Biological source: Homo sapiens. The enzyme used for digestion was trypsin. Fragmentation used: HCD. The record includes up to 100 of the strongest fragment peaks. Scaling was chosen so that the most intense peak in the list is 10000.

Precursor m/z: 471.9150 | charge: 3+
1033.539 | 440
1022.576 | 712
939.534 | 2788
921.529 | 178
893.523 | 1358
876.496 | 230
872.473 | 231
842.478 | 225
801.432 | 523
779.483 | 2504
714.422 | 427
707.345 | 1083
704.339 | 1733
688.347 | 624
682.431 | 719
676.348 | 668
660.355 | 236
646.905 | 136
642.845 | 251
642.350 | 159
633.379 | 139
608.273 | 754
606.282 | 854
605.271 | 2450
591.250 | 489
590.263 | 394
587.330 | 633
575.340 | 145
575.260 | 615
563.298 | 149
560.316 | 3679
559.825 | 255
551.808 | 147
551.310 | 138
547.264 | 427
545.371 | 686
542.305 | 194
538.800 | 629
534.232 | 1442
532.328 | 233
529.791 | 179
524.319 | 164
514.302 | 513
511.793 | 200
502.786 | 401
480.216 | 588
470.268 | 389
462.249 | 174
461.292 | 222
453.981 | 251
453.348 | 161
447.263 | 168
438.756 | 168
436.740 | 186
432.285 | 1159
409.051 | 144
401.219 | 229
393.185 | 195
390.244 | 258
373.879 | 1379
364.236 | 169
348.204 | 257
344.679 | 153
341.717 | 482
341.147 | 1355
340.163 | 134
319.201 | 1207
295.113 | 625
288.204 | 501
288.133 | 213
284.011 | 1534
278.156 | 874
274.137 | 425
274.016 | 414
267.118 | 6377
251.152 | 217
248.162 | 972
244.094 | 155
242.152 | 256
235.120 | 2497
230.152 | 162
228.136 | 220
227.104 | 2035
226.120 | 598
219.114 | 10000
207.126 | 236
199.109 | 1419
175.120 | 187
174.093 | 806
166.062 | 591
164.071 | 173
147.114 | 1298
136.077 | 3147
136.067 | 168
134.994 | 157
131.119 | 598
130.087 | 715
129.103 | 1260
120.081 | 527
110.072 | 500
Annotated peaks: 110.072 (imm H), 129.103 (y(1)-H2O), 130.087 (y(1)-NH3), 136.077 (imm Y), 147.114 (y(1)), 230.152 (y(2)-H2O), 248.162 (y(2)), 267.118 (a(2)), 295.113 (b(2)), 319.201 (y(3)), 341.147 (internal-PQ(deam)N), 341.717 (y(6)++), 348.204 (internal-PHI), 364.236 (internal-HII), 373.879 (y(10)+++), 390.244 (y(7)++), 432.285 (y(4)), 438.756 (y(8)-NH3++), 447.263 (y(8)++), 461.292 (internal-PHII), 462.249 (internal-NPHI), 502.786 (y(9)-H2O++), 511.793 (y(9)++), 532.328 (internal-PHIIA), 545.371 (y(5)), 551.310 (y(10)-H2O++), 551.808 (y(10)-NH3++), 560.316 (y(10)++), 575.260 (internal-PQ(deam)NPH), 633.379 (internal-PHIIAT), 682.431 (y(6)), 688.347 (internal-PQ(deam)NPHI), 779.483 (y(7)), 876.496 (y(8)-NH3), 893.523 (y(8)), 1022.576 (y(9))
Candidate sequences:
- YMPQ(deam)NPHIIATK (0.95)
Molecular formula: C64H100N16O18S | Calculated mass: 1412.7122 Da | Error: +7.7 ppm | Share of listed intensity explained: 43% | Protein: Histone-binding protein RBBP7 (RBBP7, Q16576) | Location: 131-142 | Neutral mass: 1412.723 Da